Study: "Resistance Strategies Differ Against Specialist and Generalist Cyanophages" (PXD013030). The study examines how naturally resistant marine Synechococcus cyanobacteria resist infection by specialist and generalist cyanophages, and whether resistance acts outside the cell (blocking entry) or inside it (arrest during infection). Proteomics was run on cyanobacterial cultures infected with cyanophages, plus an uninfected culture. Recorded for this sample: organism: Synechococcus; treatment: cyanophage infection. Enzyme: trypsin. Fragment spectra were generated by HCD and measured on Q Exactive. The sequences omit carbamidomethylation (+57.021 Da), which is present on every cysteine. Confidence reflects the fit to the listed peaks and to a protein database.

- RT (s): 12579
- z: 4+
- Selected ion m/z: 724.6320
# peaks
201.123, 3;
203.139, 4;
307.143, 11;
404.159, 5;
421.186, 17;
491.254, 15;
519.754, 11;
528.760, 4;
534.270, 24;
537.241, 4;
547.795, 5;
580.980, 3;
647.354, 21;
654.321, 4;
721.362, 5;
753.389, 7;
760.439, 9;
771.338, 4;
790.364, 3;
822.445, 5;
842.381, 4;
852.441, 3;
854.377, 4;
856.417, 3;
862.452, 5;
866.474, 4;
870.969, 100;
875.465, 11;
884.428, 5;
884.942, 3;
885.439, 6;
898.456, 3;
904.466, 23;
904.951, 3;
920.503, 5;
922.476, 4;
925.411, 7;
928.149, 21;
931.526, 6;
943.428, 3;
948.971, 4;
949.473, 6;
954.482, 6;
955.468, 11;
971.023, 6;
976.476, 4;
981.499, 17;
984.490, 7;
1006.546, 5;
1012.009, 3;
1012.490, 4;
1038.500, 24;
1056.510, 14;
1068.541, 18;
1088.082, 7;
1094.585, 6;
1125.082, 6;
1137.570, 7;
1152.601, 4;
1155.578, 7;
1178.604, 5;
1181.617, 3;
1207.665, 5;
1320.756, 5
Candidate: IAGVNHEYATVPGVREDVLDILLNCK
Reliability: 0.99
Modifications: only the fixed ones; Elemental formula: C127H207N35O40S; Precursor error: +1.0 ppm; Share of listed intensity explained: 73%; Backbone bonds with an ion: 18 of 25; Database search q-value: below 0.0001; Observed mass: 2894.499 Da; Order not shown by the fragments: G3-V4, N5-H6, G13-D17, C25-K26
Ion assignments:
internal TV: 201.123
y(2): 307.143
y(3)-NH3: 404.159
y(3): 421.186
b(10)-H2O^2+: 519.754
b(10)^2+: 528.760
y(4): 534.270
y(15)^3+: 580.980
y(5): 647.354
internal PGVRED: 654.321
b(7): 721.362
y(6): 760.439
y(14)^2+: 822.445
y(22)^3+: 852.441
y(15)-NH3^2+: 862.452
y(15)^2+: 870.969
y(7): 875.465
b(8): 884.428
y(24)^3+: 904.466
b(17)^2+: 904.951
y(16)^2+: 920.503
y(25)^3+: 928.149
b(18)^2+: 954.482
b(9): 955.468
y(17)^2+: 971.023
y(18)^2+: 1006.546
b(10)-H2O: 1038.500
b(10): 1056.510
b(20)^2+: 1068.541
y(19)^2+: 1088.082
b(21)^2+: 1125.082
b(11)-H2O: 1137.570
y(20)^2+: 1152.601
b(11): 1155.578
b(22)^2+: 1181.617